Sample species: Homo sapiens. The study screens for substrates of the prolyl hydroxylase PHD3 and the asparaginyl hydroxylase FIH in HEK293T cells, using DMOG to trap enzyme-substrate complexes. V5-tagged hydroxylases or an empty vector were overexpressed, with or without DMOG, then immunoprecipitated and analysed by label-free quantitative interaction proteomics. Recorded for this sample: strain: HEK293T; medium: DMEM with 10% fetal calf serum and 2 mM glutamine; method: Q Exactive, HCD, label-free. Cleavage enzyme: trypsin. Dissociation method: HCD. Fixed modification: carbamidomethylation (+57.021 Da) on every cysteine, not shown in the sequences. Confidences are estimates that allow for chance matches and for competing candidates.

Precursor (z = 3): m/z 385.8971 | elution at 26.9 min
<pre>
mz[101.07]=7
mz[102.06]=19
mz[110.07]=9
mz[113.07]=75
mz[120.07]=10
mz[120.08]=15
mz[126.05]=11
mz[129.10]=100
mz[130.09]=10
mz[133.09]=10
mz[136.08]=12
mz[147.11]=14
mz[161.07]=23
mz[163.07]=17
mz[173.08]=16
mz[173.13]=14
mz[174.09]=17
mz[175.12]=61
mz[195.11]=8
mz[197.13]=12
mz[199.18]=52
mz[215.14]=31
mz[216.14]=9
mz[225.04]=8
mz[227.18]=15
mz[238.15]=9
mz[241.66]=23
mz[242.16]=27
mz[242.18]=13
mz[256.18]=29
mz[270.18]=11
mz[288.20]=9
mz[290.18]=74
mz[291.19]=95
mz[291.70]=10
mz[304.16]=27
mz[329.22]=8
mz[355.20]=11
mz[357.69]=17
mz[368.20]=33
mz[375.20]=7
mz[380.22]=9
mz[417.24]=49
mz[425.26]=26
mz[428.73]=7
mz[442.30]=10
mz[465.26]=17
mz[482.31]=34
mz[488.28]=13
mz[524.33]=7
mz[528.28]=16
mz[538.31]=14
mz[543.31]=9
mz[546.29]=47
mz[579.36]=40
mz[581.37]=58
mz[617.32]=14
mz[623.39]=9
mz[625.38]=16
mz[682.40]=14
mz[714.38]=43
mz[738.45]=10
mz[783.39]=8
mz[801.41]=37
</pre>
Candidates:
  LIKSPAEIER - 99%
Bond coverage: 8 of 9
Protein match: Xaa-Pro aminopeptidase 3 (XPNPEP3, Q9NQH7)
Position in protein: 245-254
Organism: Homo sapiens
Precursor neutral mass: 1154.669 Da
Stretches of unproven order: none
Peak annotations: 175.12 [y1] | 304.16 [y2] | 417.24 [y3] | 546.29 [y4] | 617.32 [y5] | 714.38 [y6] | 357.69 [y6^2] | 801.41 [y7] | 465.26 [y8^2] | 227.18 [b2] | 442.30 [b4] | 270.18 [b5^2] | 528.28 [y4-H2O] | 783.39 [y7-H2O] | 199.18 [a2] | 380.22 [parent-NH3^3] | 329.22 [internal IKS] | 102.06 [E immonium]